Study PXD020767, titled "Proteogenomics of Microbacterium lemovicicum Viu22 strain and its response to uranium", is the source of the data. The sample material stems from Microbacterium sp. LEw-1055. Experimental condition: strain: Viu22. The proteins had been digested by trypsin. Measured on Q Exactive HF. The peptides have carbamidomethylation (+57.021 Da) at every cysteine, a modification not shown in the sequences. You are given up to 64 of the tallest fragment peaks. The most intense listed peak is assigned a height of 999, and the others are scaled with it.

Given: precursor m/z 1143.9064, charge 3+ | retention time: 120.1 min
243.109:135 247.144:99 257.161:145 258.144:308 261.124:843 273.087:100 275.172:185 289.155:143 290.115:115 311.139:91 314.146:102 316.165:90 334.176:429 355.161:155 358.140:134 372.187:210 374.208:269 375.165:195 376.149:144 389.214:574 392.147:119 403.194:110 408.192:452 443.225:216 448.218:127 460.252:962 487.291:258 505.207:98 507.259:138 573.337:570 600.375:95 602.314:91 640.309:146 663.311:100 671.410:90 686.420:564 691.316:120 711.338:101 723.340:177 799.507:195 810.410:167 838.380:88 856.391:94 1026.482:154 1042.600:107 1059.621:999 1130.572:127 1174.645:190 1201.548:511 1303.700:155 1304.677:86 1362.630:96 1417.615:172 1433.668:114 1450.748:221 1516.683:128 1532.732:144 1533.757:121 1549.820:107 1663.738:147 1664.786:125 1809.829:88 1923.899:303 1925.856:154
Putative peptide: GYINPYFVTDPERQEAVFEDPYILIANQK
Match probability: 50%
Not ruled out: GYLNPYFVTDPERQEAVFEDPYILIANQK (prob. 50%)
Fragment annotation (best match): 275.172 y2, 389.214 y3, 460.252 y4, 573.337 y5, 686.420 y6, 799.507 y7, 1059.621 y9, 1174.645 y10, 1303.700 y11, 1450.748 y12, 1549.820 y13, 1130.572 y19 2+, 334.176 b3, 448.218 b4, 1809.829 b15, 257.161 y2-H2O, 258.144 y2-NH3, 372.187 y3-NH3, 443.225 y4-NH3, 1042.600 y9-NH3, 316.165 b3-H2O, 691.316 b6-NH3, 838.380 b7-NH3, 243.109 internal NQ, 247.144 internal FV, 261.124 internal PY, 311.139 internal YF, 314.146 internal ANQ, 374.208 internal PYI, 375.165 internal NPY, 376.149 internal DPY, 392.147 internal FED, 408.192 internal PYF, 487.291 internal PYIL, 507.259 internal PYFV, 600.375 internal PYILI, 640.309 internal PERQE, 671.410 internal PYILIA, 711.338 internal PERQEA, 723.340 internal PYFVTD